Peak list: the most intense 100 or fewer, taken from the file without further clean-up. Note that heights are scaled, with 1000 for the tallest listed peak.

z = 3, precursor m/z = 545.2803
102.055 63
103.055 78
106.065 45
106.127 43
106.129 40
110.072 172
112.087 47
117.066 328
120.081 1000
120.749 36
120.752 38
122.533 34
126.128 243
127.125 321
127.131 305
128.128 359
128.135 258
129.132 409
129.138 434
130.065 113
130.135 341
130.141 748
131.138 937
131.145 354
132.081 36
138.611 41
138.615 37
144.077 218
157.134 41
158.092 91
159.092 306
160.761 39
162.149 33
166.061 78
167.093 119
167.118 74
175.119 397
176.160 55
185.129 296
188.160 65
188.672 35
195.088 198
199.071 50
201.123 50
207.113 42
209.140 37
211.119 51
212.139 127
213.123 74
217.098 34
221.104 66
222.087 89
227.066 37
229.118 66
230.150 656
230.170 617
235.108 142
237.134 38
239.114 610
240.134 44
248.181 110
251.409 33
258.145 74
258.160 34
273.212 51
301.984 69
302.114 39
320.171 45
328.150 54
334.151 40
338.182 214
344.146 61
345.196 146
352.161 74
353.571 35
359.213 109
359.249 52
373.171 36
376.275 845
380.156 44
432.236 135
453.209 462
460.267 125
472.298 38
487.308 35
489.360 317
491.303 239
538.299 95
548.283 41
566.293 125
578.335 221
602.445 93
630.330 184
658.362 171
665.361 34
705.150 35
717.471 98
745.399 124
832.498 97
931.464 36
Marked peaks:
376.275: y1+
491.303: y2+
578.335: y3+
239.114: b2+
338.182: b3+
453.209: b4+
566.293: b5+
665.361: b6+
359.249: y1-NH3+
221.104: b2-H2O+
320.171: b3-H2O+
548.283: b5-H2O+
211.119: a2+
538.299: a5+
344.146: int VED
352.161: int HVD
102.055: E immonium
110.072: H immonium
120.081: F immonium
230.170: intact tag
126.128: reporter
127.125: reporter
127.131: reporter
128.128: reporter
128.135: reporter
129.132: reporter
129.138: reporter
130.135: reporter
130.141: reporter
131.138: reporter
131.145: reporter
Likeliest peptide: THVDIVEDFSDK(tmt)
Match probability: 99%
Modifications: a TMT 6/10/11-plex tag on K12
Elemental formula: C69[13C]4H113N16[15N]O25
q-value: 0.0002
Species: Drosophila melanogaster
Measured neutral mass: 1632.819 Da

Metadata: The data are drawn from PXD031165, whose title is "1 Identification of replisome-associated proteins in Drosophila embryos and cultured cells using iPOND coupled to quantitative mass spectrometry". The sample analysed here came from Drosophila melanogaster. EdU pulse (about 10 min) or thymidine chase (30 min), formaldehyde fixation, click biotinylation, streptavidin capture; trypsin digestion, TMT10plex labelling, MudPIT LC-MS/MS on Exploris 480 (embryos) or Q Exactive HF (S2 cells), Proteome Discoverer search results. Recorded for this sample: material: whole embryos; time: 3-5 h after egg laying (post-MZT); extract: iPOND streptavidin pull-down of EdU-labelled nascent chromatin; multiplexed conditions: EdU pulse and thymidine chase replicates. enzyme=trypsin. Fragmented by HCD.